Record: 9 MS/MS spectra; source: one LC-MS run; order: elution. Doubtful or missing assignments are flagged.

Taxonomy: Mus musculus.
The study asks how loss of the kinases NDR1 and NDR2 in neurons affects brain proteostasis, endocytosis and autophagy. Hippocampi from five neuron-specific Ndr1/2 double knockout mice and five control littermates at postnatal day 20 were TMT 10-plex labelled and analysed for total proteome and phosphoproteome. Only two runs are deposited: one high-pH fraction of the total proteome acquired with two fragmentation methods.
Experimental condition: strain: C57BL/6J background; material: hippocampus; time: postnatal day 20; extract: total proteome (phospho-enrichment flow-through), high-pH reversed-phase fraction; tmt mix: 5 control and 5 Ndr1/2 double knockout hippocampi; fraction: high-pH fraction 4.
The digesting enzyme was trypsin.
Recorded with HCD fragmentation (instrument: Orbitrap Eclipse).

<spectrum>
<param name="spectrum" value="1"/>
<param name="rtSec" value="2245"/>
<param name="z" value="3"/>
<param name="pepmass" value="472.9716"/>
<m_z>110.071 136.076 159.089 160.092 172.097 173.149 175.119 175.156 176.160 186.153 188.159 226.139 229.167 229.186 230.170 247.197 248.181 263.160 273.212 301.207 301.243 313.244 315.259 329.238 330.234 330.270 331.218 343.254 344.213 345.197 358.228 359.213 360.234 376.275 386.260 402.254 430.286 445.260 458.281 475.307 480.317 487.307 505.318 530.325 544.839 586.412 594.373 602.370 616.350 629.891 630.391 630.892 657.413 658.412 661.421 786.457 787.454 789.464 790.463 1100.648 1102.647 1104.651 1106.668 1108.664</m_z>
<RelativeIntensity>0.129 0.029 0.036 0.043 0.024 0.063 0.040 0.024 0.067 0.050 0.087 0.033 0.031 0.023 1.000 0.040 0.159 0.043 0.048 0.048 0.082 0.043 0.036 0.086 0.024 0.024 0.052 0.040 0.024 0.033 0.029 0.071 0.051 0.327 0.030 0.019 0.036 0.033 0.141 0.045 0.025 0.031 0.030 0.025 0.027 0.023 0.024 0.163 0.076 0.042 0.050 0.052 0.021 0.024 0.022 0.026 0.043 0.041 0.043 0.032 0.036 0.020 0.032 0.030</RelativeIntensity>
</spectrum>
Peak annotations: 175.119 -> y1 | 331.218 -> y2 | 602.370 -> y5 | 480.317 -> y6++ | 359.213 -> b1 | 458.281 -> b2 | 487.307 -> b5++ | 430.286 -> a2 | 230.170 -> cleaved tag
Leading candidate: (+229.16)-EVK(+229.16)SALRR
P(correct): 0.80

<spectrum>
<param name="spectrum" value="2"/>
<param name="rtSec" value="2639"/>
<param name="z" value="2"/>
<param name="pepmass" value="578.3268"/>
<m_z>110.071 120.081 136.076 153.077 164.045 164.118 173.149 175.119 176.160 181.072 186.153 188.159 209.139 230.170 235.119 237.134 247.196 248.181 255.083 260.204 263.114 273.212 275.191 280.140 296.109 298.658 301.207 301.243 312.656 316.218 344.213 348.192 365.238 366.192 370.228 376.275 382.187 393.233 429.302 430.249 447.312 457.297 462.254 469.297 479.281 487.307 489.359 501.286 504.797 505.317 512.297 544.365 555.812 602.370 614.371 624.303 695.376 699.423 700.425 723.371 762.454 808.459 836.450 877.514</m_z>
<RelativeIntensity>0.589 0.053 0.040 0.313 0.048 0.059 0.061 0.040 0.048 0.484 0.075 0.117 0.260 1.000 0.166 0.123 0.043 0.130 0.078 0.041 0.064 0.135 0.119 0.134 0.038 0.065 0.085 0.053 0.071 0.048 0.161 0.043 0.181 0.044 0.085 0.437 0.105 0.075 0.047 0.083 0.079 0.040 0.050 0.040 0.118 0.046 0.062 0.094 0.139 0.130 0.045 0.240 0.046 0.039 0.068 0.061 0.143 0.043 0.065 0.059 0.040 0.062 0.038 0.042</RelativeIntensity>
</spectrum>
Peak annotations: -
Leading candidate: none found

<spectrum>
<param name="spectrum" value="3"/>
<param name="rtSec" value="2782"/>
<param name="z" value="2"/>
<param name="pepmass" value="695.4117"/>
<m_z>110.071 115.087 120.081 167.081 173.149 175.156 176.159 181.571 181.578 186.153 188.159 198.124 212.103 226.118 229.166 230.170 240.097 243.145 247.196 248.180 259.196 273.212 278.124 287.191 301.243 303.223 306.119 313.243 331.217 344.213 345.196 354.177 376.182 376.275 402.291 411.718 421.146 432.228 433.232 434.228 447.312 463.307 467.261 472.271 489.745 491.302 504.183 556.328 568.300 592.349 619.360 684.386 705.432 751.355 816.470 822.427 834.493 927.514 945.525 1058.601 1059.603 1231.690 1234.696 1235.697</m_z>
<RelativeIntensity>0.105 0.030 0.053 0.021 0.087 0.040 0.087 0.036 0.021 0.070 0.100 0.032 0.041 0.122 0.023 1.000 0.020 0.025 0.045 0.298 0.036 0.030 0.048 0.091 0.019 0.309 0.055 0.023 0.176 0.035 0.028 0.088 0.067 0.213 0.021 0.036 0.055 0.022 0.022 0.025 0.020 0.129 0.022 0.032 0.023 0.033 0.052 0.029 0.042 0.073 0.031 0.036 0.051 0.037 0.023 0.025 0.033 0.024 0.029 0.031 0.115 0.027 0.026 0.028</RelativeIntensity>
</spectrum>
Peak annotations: -
Leading candidate: no reliable match
Some peaks fit a peptide that may have been co-isolated: (+229.16)-TPQQLESK(+229.16), 2+, precursor 694.91. Ions: 376.275 -> y1 | 463.307 -> y2 | 556.328 -> b3 | 592.349 -> y3 | 684.386 -> b4 | 705.432 -> y4 | 1058.601 -> y7

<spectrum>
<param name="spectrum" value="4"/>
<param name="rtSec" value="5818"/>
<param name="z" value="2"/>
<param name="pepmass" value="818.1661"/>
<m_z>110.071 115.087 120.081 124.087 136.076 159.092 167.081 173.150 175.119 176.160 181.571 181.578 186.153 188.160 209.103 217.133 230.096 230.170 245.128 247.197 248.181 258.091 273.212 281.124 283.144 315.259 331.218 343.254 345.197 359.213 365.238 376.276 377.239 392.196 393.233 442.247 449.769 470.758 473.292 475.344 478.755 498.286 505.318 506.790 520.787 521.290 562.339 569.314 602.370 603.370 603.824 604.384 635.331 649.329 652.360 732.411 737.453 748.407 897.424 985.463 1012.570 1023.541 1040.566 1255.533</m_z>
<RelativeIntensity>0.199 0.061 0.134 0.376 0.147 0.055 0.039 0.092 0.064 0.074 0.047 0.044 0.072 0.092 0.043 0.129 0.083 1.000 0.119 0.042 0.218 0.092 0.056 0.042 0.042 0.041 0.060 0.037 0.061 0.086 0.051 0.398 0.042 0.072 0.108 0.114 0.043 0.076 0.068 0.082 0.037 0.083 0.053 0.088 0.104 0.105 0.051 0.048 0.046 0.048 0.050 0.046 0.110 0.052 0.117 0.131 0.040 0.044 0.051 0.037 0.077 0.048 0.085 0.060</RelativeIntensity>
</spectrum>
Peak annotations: -
Leading candidate: no peptide assigned

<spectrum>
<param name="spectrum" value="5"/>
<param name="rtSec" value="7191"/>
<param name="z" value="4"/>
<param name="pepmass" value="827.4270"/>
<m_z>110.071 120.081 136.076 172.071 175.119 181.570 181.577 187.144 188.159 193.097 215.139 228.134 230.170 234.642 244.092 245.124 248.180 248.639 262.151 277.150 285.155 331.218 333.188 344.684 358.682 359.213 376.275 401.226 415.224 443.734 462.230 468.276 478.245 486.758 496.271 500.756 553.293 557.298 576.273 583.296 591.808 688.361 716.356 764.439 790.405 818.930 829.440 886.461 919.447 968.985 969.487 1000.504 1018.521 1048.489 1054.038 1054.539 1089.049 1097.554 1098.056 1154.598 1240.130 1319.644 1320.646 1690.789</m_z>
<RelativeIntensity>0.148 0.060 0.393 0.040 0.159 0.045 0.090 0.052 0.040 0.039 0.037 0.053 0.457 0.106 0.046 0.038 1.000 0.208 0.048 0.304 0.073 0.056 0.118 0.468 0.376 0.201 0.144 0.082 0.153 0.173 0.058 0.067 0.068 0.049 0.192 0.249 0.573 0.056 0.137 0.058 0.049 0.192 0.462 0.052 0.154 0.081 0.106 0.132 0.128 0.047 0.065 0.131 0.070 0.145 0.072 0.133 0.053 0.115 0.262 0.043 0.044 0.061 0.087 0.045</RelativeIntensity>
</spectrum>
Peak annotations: -
Leading candidate: not identified

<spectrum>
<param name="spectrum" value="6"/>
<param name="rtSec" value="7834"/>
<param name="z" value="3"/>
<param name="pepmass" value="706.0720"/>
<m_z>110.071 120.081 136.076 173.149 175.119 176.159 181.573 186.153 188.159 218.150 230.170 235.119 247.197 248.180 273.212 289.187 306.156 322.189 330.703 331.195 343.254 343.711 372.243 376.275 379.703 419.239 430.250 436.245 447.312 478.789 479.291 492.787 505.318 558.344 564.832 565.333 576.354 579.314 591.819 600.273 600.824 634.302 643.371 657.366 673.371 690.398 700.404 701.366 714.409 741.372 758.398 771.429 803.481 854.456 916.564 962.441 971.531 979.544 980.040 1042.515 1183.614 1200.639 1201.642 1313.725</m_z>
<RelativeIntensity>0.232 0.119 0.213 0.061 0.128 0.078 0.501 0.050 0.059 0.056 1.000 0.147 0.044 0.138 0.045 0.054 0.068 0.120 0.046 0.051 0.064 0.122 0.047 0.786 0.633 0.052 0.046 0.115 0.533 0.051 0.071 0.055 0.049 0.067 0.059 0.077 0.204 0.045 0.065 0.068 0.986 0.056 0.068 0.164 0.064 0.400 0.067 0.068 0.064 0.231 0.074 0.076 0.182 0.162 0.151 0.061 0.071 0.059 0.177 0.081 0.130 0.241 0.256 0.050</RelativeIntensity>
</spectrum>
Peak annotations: -
Leading candidate: no peptide assigned

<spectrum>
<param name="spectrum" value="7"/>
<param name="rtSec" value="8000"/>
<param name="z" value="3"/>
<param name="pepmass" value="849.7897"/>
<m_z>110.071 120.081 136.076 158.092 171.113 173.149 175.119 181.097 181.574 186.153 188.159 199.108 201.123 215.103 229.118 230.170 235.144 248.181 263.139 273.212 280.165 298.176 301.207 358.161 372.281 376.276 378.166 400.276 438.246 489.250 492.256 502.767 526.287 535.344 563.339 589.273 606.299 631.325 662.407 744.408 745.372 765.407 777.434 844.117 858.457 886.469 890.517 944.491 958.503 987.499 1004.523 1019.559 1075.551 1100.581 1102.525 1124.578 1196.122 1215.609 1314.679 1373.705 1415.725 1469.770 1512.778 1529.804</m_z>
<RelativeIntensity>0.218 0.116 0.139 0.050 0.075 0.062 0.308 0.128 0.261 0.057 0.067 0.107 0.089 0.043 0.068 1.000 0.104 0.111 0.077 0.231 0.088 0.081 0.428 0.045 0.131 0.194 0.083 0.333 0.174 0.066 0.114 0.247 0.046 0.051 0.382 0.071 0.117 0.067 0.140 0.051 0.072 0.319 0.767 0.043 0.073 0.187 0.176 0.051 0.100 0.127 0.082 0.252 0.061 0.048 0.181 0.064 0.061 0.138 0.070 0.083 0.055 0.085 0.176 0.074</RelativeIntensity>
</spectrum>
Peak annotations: -
Leading candidate: unidentified

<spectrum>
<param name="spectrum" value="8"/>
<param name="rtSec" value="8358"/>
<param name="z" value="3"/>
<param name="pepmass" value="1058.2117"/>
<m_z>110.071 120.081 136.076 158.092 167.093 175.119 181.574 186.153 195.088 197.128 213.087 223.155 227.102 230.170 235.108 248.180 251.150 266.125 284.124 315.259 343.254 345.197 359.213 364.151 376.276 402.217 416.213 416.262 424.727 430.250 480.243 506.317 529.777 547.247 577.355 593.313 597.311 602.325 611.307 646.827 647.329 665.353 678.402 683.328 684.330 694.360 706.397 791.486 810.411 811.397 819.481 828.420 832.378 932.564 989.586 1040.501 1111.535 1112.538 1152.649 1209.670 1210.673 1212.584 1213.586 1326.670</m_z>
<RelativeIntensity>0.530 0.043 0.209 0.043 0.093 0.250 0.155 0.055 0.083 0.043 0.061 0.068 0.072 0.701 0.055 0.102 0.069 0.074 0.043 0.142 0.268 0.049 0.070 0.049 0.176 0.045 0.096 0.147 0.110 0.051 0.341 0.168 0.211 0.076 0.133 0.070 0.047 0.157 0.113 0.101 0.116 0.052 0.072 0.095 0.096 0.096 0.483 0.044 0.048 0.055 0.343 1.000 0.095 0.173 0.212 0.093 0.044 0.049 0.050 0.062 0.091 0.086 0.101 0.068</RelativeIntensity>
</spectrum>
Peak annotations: -
Leading candidate: not identified

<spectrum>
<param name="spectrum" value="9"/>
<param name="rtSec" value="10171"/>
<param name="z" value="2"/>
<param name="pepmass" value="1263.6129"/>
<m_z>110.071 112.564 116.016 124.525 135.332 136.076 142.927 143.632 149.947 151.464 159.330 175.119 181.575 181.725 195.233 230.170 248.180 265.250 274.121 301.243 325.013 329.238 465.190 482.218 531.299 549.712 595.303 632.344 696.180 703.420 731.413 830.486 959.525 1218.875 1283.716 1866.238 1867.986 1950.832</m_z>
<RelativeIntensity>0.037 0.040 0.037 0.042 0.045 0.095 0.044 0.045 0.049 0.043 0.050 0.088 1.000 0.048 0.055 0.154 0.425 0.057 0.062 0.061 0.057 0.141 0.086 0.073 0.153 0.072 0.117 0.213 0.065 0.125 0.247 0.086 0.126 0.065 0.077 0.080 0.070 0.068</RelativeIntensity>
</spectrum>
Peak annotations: -
Leading candidate: no confident match